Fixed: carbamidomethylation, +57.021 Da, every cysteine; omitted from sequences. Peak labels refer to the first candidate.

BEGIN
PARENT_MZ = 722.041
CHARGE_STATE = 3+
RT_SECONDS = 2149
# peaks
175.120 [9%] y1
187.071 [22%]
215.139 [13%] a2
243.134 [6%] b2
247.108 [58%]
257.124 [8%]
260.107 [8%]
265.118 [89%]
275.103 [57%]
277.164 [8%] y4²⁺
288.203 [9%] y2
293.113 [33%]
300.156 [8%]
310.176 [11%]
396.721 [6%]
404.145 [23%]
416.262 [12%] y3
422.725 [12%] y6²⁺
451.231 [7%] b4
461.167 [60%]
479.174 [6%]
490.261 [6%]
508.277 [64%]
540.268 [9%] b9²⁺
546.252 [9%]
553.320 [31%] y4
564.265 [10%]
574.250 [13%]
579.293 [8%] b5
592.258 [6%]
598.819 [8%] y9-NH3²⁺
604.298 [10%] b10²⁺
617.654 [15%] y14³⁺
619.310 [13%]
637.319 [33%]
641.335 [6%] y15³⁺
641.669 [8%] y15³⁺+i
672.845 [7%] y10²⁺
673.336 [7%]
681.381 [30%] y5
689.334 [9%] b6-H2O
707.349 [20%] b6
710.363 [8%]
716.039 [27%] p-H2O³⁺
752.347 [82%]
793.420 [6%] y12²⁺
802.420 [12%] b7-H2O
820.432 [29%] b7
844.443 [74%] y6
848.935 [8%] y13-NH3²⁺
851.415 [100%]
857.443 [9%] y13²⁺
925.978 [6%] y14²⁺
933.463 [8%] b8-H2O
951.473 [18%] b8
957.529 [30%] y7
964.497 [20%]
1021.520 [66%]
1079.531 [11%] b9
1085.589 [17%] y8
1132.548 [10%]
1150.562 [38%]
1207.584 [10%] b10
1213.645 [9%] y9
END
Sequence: ELAHQQIMQQIYQHQLR, probability 0.99
Theoretical neutral mass: 2163.1007 Da
Share of listed intensity explained: 37%
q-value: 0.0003
Species: Psylliodes chrysocephalus
Apparently also in the isolation window: EYEGLVDEPTYK [z=2] - b2 293.113, y2 310.176, b4 479.174, y4 508.277, b5 592.258, y5 637.319, y6 752.347, y7 851.415, y8 964.497, y9 1021.520, y10 1150.562

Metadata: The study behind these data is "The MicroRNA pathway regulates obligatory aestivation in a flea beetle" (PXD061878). Sample from Psylliodes chrysocephalus. Recorded for this sample: material: whole body, adult females (pool of 4). Digested with trypsin. MS/MS on Q Exactive, fragmentation by HCD.